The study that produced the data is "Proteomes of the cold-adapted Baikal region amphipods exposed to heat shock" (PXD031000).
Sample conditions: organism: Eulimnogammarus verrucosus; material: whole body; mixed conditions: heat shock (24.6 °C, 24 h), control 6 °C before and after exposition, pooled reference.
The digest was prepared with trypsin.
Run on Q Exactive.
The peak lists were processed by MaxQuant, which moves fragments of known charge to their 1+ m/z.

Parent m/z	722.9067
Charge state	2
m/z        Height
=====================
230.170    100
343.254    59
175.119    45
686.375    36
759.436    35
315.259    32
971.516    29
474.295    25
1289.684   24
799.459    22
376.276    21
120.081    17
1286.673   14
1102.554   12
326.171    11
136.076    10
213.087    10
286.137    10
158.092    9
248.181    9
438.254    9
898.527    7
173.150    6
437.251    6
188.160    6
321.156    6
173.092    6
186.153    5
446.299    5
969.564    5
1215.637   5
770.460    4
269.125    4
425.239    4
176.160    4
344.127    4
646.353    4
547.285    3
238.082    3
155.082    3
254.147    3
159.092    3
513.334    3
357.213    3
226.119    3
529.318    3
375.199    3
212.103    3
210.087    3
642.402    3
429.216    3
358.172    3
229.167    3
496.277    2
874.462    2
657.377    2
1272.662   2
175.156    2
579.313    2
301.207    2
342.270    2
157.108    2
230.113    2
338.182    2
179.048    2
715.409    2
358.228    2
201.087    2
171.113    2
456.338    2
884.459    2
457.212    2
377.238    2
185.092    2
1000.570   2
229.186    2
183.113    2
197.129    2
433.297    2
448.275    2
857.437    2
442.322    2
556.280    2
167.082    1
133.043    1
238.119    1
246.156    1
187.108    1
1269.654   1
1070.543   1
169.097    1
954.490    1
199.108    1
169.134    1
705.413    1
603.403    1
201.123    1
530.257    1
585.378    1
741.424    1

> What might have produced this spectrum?
[TMT6plex]-LMPDIVATAER
How sure: almost certain, 99%

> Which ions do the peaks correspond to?
230.170 → tag ion
343.254 → b1
175.119 → y1
686.375 → b4
759.436 → y7
315.259 → a1
971.516 → y9
474.295 → b2
799.459 → b5
1102.554 → y10
326.171 → internal PDI
213.087 → internal PD
158.092 → y1-NH3
898.527 → b6
173.092 → internal AT
446.299 → a2
969.564 → b7
425.239 → internal PDIV
344.127 → internal MPD
646.353 → y6
547.285 → y5
155.082 → internal AT-H2O
375.199 → y3
358.172 → y3-NH3
496.277 → internal PDIVA
874.462 → y8
157.108 → y1-H2O
201.087 → internal AE
171.113 → internal VA
457.212 → internal MPDI
185.092 → internal PD-CO
857.437 → y8-NH3
954.490 → y9-NH3
530.257 → y5-NH3
741.424 → y7-H2O

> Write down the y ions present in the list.
y1, y3, y5, y6, y7, y8, y9 and y10.